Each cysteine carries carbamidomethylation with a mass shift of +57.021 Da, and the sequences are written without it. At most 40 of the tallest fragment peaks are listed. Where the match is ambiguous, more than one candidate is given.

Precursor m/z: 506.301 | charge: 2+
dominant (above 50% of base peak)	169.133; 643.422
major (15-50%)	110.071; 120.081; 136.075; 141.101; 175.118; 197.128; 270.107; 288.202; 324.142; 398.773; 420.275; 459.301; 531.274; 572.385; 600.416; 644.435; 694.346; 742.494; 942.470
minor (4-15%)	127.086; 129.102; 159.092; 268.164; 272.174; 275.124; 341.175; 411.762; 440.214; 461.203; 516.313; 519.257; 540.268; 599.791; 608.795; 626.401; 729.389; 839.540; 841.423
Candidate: GDPVAILK[Carbamyl]R
Assignment confidence: 0.90
Calculated mass: 1010.5873 Da
Matched intensity: 39%
Bonds covered: 6 of 8
From protein: Ribosome-binding protein 1 (RRBP1, Q9P2E9)
Taxon: Homo sapiens
Order not shown by the fragments: G1-D2, L7-K8
Matched peaks:
m/z 175.12: y1
m/z 268.16: internal-PVA
m/z 270.11: b3
m/z 411.76: y7-NH3++
m/z 420.28: y7++
m/z 440.21: b5
m/z 459.30: y3
m/z 572.39: y4
m/z 626.40: y5-NH3
m/z 643.42: y5
m/z 742.49: y6
m/z 839.54: y7

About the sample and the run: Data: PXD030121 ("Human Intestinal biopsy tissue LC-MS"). The sample analysed here came from Homo sapiens. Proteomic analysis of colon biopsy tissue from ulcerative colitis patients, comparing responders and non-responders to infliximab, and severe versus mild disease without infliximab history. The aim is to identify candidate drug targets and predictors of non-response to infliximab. Conditions of this sample: material: colon biopsy tissue; clinical group: severe ulcerative colitis; treatment: none (no infliximab history). Protease for the digest: trypsin. Run on Orbitrap Exploris 480, fragmented with HCD.